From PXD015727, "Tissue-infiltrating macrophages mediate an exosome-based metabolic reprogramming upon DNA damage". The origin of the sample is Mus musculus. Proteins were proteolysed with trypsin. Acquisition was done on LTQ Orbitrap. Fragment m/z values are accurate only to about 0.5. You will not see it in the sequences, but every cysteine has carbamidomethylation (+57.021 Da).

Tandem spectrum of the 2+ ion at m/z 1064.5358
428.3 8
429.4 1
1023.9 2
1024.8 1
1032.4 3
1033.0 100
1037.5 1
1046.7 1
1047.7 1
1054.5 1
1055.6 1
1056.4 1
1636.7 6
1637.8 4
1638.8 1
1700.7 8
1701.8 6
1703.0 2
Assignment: [+42.0106]-AAAAAAGPEM[+15.9949]VRGQVFDVGPR - 0.60; another sequence or form - 0.40
Fragment annotation:
428.3 8 y4
429.4 1 y4 isotope
1023.9 2 n/a
1024.8 1 n/a
1032.4 3 n/a
1033.0 100 n/a
1037.5 1 n/a
1046.7 1 n/a
1047.7 1 n/a
1054.5 1 n/a
1055.6 1 n/a
1056.4 1 n/a
1636.7 6 n/a
1637.8 4 n/a
1638.8 1 n/a
1700.7 8 b17
1701.8 6 b17 isotope
1703.0 2 n/a